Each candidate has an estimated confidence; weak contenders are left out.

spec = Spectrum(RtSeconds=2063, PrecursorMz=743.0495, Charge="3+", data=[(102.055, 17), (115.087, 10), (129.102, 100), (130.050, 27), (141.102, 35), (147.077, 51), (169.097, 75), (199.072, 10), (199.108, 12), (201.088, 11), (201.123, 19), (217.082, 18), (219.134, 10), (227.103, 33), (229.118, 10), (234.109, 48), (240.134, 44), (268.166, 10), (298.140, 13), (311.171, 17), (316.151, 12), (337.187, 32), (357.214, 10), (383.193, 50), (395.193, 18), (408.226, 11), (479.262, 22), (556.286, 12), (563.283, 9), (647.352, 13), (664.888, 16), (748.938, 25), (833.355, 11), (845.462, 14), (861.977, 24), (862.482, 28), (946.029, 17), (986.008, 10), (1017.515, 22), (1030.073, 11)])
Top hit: KEVKEEPAEAVGDWRKNIE
Match confidence: 0.60
Neutral mass: 2226.127 Da
Assigned peaks:
| m/z | ion |
|---|---|
| 102.055 | immonium E |
| 130.050 | y1-H2O |
| 240.134 | b2-H2O |
| 357.214 | b3 |
| 556.286 | b10²⁺ |
| 845.462 | y6 |
| 1017.515 | y8 |

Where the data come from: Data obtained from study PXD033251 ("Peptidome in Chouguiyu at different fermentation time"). organism=Siniperca chuatsi. Recorded for this sample: material: fermented fish (Chouguiyu); treatment: spontaneous fermentation; time: 8 days fermentation; extract: peptide extract (0.01 M HCl, ethanol deproteinised). Data were acquired on peptides that had not been treated with a protease. Precursors were fragmented using HCD; instrument: Q Exactive HF.